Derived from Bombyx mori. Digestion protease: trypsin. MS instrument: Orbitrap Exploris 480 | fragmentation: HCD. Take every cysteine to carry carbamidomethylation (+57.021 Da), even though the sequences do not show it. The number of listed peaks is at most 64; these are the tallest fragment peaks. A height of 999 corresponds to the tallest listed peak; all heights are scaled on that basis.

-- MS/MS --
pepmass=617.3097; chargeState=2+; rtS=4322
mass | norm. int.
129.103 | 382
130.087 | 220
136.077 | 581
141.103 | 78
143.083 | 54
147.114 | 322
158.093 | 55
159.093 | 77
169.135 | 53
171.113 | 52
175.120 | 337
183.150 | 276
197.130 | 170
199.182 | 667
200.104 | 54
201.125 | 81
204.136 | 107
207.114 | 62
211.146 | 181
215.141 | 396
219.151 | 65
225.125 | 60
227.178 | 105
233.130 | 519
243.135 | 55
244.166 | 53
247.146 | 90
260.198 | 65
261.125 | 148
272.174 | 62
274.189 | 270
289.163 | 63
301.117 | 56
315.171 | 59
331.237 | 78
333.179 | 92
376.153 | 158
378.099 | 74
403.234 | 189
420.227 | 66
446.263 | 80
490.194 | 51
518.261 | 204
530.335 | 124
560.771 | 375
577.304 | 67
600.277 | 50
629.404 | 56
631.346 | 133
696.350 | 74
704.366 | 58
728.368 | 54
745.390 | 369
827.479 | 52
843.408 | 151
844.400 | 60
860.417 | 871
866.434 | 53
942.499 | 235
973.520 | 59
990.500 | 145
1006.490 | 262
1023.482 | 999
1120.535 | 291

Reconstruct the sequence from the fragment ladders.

The uncharged mass of the precursor at m/z 617.3097 (2+) is 1232.605 Da.

The y-ion series, read from the C-terminus, with a start of 19.018 (water plus a proton):
y1 175.120: +156.102 = R
y2 274.189: +99.069 = V
y3 403.234: +129.045 = E
y4 518.261: +115.027 = D
y5 631.346: +113.085 = L/I
y6 745.390: +114.044 = N
y7 860.417: +115.027 = D
y8 1023.482: +163.065 = Y
y9 1120.535: +97.053 = P
Remaining mass between the last y ion and MH+: 113.08 = L/I

It matches LPYDNLDEVR, which is 1232.604 Da by calculation. Telling L from I takes more than these masses.

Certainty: 99%
Marked peaks:
1023.482,y8
860.417,y7
136.077,imm(Y)
233.130,internal PY-CO
560.771,y9++
745.390,y6
175.120,y1
1120.535,y9
183.150,a2
274.189,y2
518.261,y4
403.234,y3
211.146,b2
376.153,internal PYD
261.125,internal PY
631.346,y5
158.093,y1-NH3
728.368,y6-NH3
490.194,internal PYDN